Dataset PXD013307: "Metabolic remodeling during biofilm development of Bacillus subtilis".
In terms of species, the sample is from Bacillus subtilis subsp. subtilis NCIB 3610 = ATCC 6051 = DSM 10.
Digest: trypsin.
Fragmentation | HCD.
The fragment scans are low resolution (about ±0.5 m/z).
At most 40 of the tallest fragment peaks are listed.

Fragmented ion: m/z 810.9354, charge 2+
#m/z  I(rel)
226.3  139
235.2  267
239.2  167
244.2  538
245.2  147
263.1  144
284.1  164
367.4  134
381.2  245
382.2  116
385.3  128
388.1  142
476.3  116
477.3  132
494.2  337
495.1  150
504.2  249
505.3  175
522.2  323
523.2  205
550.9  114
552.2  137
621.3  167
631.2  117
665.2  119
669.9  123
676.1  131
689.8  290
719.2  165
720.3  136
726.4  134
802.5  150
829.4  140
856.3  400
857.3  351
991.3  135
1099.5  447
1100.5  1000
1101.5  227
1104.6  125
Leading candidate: AVLTHPAQGDLHHPK
Est. probability: 0.99
Modifications: none
Elemental formula: C72H113N23O20
Theoretical neutral mass: 1619.8532 Da
Precursor mass error: +1.9 ppm
Bonds covered: 6 of 14
Neutral mass: 1619.856 Da
Residues whose order the peaks leave open: A1-L3, P6-D10, L11-H12, P14-K15
Identified fragments: y2 at 244.2, b3 at 284.1, y3 at 381.2, b4 at 385.3, a5 at 494.2, b5-H2O at 504.2, b5 at 522.2, y5 at 631.2, y10 at 1099.5